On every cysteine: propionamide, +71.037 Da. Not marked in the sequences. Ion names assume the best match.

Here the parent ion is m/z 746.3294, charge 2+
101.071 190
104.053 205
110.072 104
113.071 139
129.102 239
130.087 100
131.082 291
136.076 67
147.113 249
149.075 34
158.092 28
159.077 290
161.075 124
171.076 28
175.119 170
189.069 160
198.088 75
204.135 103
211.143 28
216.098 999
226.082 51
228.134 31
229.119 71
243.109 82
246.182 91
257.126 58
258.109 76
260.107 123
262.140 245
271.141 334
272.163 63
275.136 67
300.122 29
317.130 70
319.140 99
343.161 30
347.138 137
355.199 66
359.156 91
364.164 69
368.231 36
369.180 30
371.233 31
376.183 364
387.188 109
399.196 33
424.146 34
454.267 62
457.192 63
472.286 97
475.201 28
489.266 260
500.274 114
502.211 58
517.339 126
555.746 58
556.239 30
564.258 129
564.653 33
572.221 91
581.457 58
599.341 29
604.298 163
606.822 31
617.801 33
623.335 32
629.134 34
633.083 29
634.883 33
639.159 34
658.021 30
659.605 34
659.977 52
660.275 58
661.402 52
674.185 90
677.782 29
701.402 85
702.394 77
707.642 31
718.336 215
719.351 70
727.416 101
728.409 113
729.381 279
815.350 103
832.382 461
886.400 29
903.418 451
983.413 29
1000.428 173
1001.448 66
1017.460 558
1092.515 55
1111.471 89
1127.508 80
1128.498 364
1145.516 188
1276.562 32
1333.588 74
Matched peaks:
y1 +K: 147.113
y2 +D: 262.140
y3 +N: 376.183
y4 +L: 489.266
y5 +D: 604.298
y6 +N: 718.336
y7 +N: 832.382
y8 +A: 903.418
y9 +N: 1017.460
y10 +Q: 1145.516
y11 +M: 1276.562
y12 +G: 1333.588
b2 +SA: 159.077
b3 +G: 216.098
b4 +M: 347.138
b5 +Q: 475.201
b7 +NA: 660.275
y1-H2O: 129.102
y1-NH3: 130.087
y3-NH3: 359.156
y7-NH3: 815.350
y8-NH3: 886.400
y9-NH3: 1000.428
y10-H2O: 1127.508
y10-NH3: 1128.498
y10-H2O++: 564.258
b3-H2O: 198.088
b5-H2O: 457.192
a2: 131.082
GM-CO internal: 161.075
GM internal: 189.069
LN internal: 228.134
DL internal: 229.119
QN internal: 243.109
MQ internal: 260.107
GMQ internal: 317.130
NDL internal: 343.161
imm. Q: 101.071
imm. M: 104.053
Peptide call: SAGMQNANNDLNDK
Chance of being right: 0.99
Modifications: none
Molecular formula: C57H94N20O25S
Monoisotopic mass: 1490.6420 Da
Error: +1.5 ppm
Bonds covered: 12 of 13
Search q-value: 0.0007
Order not shown by the fragments: S1-A2

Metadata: Proteins were proteolysed with trypsin. Mass spectrometer: Q Exactive.